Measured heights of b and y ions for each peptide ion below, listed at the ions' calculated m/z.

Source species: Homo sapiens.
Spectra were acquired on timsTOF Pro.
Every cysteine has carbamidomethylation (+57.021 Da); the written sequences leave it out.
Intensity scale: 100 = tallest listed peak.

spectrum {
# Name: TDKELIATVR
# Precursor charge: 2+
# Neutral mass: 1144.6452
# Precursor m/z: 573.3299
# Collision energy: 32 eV
#mz|norm. int. (%)|assignment
274.187|23|y2
375.235|28|y3
446.272|88|y4
474.219|21|b4
559.356|27|y5
587.304|44|b5
672.440|100|y6
700.388|10|b6
801.483|47|y7
929.578|23|y8
971.541|29|b9
1044.605|20|y9
}

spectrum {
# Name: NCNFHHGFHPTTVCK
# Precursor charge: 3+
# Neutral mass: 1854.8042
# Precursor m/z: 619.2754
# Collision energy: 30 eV
#mz|norm. int. (%)|assignment
275.081|36|b2
307.143|75|y2
389.124|25|b3
406.212|21|y3
421.713|77|y7^2
536.192|17|b4
576.233|100|b9^2
592.287|70|y10^2
660.817|59|y11^2
705.360|68|y6
734.351|57|y12^2
791.373|77|y13^2
842.419|39|y7
1014.400|39|b8
}

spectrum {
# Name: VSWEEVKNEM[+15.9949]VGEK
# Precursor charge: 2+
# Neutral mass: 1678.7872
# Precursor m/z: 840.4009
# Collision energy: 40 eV
#mz|norm. int. (%)|assignment
276.155|32|y2
333.177|100|y3
373.187|37|b3
502.230|42|b4
579.281|16|y5
631.272|57|b5
708.323|31|y6
730.341|48|b6
822.366|28|y7
858.436|25|b7
950.461|54|y8
972.479|30|b8
1049.530|42|y9
1178.572|17|y10
1248.557|45|b10
1307.615|39|y11
}

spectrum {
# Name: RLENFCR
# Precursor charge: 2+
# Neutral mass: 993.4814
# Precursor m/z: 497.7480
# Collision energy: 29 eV
#mz|norm. int. (%)|assignment
335.150|44|y2
399.235|38|b3
482.218|47|y3
513.278|100|b4
596.261|26|y4
660.346|38|b5
725.304|73|y5
820.377|23|b6
838.388|30|y6
}

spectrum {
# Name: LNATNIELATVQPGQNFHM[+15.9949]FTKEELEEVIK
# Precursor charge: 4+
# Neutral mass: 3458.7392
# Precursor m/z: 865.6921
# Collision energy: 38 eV
#mz|norm. int. (%)|assignment
228.134|69|b2
299.171|43|b3
359.265|56|y3
514.262|90|b5
756.387|75|y12^2
756.389|51|b7
824.916|81|y13^2
869.473|15|b8
940.510|58|b9
955.472|15|y15^2
1019.501|56|y16^2
1048.515|79|b19^2
1096.538|100|y18^2
1140.626|33|b11
1160.568|67|y19^2
1172.573|17|b21^2
1210.102|74|y20^2
}

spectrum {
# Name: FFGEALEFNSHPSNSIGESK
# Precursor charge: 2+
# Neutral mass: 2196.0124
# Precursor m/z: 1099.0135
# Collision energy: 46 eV
#mz|norm. int. (%)|assignment
363.187|70|y3
420.209|72|y4
481.208|31|b4
533.293|40|y5
552.245|30|b5
620.325|62|y6
665.329|77|b6
734.368|68|y7
794.372|43|b7
821.400|33|y8
918.453|100|y9
1055.483|47|b9
1055.512|13|y10
1142.515|91|b10
1142.544|49|y11
1256.587|25|y12
1279.574|40|b11
1403.655|48|y13
1645.782|11|y15
}

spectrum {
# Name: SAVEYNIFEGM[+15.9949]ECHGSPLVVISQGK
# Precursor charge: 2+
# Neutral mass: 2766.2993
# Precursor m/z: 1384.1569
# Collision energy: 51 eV
#mz|norm. int. (%)|assignment
332.193|96|y3
387.187|67|b4
419.225|22|y4
532.309|54|y5
631.377|65|y6
730.446|41|y7
777.378|100|b7
1053.489|76|b9
1257.546|22|b11
1386.588|54|b12
}